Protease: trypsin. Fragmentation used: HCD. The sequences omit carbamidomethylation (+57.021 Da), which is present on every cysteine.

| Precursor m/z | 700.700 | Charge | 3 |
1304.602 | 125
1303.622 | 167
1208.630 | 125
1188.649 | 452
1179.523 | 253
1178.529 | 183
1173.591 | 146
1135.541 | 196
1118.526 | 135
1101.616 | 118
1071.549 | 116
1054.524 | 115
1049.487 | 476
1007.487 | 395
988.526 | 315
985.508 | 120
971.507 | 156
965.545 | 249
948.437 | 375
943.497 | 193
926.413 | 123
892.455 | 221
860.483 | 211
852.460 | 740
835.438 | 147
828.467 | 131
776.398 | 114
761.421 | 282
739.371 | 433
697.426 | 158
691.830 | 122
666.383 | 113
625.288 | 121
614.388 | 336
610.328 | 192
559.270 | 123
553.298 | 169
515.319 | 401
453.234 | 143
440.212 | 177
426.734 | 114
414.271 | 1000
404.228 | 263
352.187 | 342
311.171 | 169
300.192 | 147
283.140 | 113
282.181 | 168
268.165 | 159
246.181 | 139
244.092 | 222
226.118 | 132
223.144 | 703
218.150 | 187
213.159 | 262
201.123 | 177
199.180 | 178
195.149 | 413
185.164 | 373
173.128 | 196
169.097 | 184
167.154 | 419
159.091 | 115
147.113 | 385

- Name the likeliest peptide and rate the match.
  GNKPNVELIQDMM(ox)VTPAVK (95%)

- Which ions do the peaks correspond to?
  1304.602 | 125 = n/a
1303.622 | 167 = n/a
1208.630 | 125 = b11
1188.649 | 452 = n/a
1179.523 | 253 = n/a
1178.529 | 183 = n/a
1173.591 | 146 = n/a
1135.541 | 196 = y10
1118.526 | 135 = y10-NH3
1101.616 | 118 = n/a
1071.549 | 116 = y10-CH4SO
1054.524 | 115 = n/a
1049.487 | 476 = n/a
1007.487 | 395 = y9
988.526 | 315 = n/a
985.508 | 120 = n/a
971.507 | 156 = n/a
965.545 | 249 = b9
948.437 | 375 = n/a
943.497 | 193 = n/a
926.413 | 123 = n/a
892.455 | 221 = y8
860.483 | 211 = n/a
852.460 | 740 = b8
835.438 | 147 = b8-NH3
828.467 | 131 = y8-CH4SO
776.398 | 114 = n/a
761.421 | 282 = y7
739.371 | 433 = b7
697.426 | 158 = y7-CH4SO
691.830 | 122 = n/a
666.383 | 113 = int. PNVELI
625.288 | 121 = n/a
614.388 | 336 = y6
610.328 | 192 = b6
559.270 | 123 = y10-H2O++
553.298 | 169 = int. PNVEL
515.319 | 401 = y5
453.234 | 143 = n/a
440.212 | 177 = int. PNVE
426.734 | 114 = b8++
414.271 | 1000 = y4
404.228 | 263 = n/a
352.187 | 342 = n/a
311.171 | 169 = int. PNV
300.192 | 147 = y3-NH3
283.140 | 113 = b3-NH3
282.181 | 168 = n/a
268.165 | 159 = int. PAV
246.181 | 139 = y2
244.092 | 222 = n/a
226.118 | 132 = n/a
223.144 | 703 = n/a
218.150 | 187 = n/a
213.159 | 262 = n/a
201.123 | 177 = n/a
199.180 | 178 = n/a
195.149 | 413 = n/a
185.164 | 373 = n/a
173.128 | 196 = n/a
169.097 | 184 = n/a
167.154 | 419 = n/a
159.091 | 115 = n/a
147.113 | 385 = y1

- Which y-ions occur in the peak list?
  y1, y2, y4, y5, y6, y7, y8, y9 and y10.

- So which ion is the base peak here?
  The signal at m/z 414.271 is annotated y4: the last 4 residues (PAVK), charge 1+.

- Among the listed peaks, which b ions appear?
  b6, b7, b8, b9 and b11.

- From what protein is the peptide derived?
  Cytochrome c domain-containing protein (B9G79_10820, A0A1Z3N971, Bdellovibrio bacteriovorus), residues 28 to 46.